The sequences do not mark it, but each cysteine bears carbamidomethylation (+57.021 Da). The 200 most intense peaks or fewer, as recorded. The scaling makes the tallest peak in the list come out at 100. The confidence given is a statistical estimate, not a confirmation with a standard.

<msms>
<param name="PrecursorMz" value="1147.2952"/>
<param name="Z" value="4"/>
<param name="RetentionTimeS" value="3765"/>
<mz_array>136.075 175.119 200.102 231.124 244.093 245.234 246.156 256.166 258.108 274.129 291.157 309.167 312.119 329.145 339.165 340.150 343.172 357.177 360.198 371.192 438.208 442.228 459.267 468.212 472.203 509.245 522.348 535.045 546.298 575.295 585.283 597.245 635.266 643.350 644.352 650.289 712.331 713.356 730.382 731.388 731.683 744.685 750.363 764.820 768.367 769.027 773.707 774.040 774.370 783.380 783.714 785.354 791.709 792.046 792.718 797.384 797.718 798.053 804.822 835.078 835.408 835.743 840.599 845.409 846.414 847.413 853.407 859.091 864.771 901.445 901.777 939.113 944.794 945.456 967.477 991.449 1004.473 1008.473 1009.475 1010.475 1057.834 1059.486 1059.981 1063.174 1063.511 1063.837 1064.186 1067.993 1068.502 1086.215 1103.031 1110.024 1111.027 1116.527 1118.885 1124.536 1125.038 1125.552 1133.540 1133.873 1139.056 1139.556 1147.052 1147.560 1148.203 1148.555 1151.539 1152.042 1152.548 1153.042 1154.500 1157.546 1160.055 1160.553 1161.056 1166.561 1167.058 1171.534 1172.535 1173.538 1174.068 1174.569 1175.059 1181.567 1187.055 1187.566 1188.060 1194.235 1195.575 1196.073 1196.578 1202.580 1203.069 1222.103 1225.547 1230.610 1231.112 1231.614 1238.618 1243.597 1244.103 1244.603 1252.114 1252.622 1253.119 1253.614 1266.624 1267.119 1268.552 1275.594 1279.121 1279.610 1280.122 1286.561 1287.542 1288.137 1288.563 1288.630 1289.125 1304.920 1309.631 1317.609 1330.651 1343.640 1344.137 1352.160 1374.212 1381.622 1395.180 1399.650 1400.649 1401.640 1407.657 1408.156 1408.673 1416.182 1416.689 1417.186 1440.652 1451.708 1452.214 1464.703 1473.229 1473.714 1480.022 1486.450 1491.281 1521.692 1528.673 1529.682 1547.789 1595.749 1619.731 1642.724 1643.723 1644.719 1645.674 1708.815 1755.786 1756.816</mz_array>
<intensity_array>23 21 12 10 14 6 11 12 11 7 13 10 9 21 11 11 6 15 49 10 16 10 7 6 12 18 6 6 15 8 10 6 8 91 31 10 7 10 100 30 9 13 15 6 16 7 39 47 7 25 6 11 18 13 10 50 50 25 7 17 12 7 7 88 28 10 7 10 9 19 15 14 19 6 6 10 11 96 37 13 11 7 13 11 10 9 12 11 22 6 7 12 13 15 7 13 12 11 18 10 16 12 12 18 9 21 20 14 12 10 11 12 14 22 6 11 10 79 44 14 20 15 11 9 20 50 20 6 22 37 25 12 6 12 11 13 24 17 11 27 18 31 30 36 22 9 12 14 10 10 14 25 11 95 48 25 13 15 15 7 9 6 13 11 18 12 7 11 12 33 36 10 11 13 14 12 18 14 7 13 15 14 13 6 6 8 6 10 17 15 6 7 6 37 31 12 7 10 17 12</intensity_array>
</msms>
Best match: (+43.01)-KHEAFESDLAAHQDRVEQIAAIAQELNELDYYDSPSVNAR - 0.99
Formula: C197H301N57O70
Calculated mass: 4585.1746 Da
Precursor error: -5.0 ppm
Source protein: Alpha-actinin-1 (ACTN1, P12814)
Taxon: Homo sapiens
Order not shown by the fragments: K1-H2, F5-E6, S7-A10, A11-Q18, A23-Q24, D30-Y31
Annotation:
mz,ion
730.38,y7
1008.47,y9
1286.56,y11
643.35,y6
845.41,y8
1171.53,b10
1187.57,b21-NH3++ 13C
797.72,b21+++ 13C
797.38,b21+++
360.20,y3
774.04,b20+++ 13C
1172.54,b10 13C
773.71,b20+++
1196.07,b21++ 13C
1642.72,y14
1009.48,y9 13C
1252.62,b22++ 13C
1400.65,y12 13C
1399.65,y12
644.35,y6 13C
1244.60,b22-NH3++ 13C2
1643.72,y14 13C
1252.11,b22++
731.39,y7 13C
846.41,y8 13C
1243.60,b22-NH3++
798.05,b21+++ 13C2
1196.58,b21++ 13C2
136.08,immonium Y
1253.12,b22++ 13C2
1195.58,b21++
1068.50,b18++ 13C
1160.55,b20++ 13C
175.12,y1
329.15,int(AQE)
1151.54,b20-NH3++
1188.06,b21-NH3++ 13C2
1187.06,b21-NH3++
901.45,b24+++
509.25,b4
1244.10,b22-NH3++ 13C
1416.69,b25++ 13C
835.08,b22+++
1528.67,y13
438.21,b3
901.78,b24+++ 13C
1529.68,y13 13C
357.18,int(VEQ)
546.30,y5
244.09,int(QD)
1173.54,b10 13C2
1417.19,b25++ 13C2
1279.12,b23-NH3++
1160.06,b20++
1152.04,b20-NH3++ 13C
1124.54,b19++
291.16,b2-H2O
1059.98,b18-NH3++ 13C
1010.48,y9 13C2
1644.72,y14 13C2
256.17,int(LAA)
835.41,b22+++ 13C
1416.18,b25++
472.20,int(NELD)
1152.55,b20-NH3++ 13C2
200.10,int(AQ)
1125.04,b19++ 13C
246.16,y2
785.35,b6
1067.99,b18++
258.11,int(EQ)
1381.62,y12-H2O
1225.55,b11-NH3
1154.50,b10-NH3
1063.17,b28+++
339.17,int(VEQ-H2O)
309.17,b2
713.36,y7-NH3
442.23,int(EQIA)
1268.55,y11-H2O
991.45,y9-NH3
1401.64,y12 13C2
847.41,y8 13C2
1153.04,b20-NH3++ 13C3
1063.51,b28+++ 13C
371.19,int(EQI)
1253.61,b22++ 13C3
1063.84,b28+++ 13C2
635.27,y11-NH3++
459.27,y4
712.33,b18+++
1059.49,b18-NH3++
1595.75,y28-NH3++
774.37,b20+++ 13C2
835.74,b22+++ 13C2
1161.06,b20++ 13C2
343.17,y3-NH3

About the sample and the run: The sample was taken from Homo sapiens. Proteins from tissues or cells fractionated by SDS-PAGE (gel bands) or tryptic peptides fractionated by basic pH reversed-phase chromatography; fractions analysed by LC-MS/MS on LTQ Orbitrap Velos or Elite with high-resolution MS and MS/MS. Sample conditions: clinical group: histologically normal; time: fetal; material: testis; extract: basic reversed-phase peptide fractionation; method: basic reversed-phase fractionation, LTQ Orbitrap Elite; fraction: 04. Protein cleavage by trypsin. MS2 fragmentation method: HCD.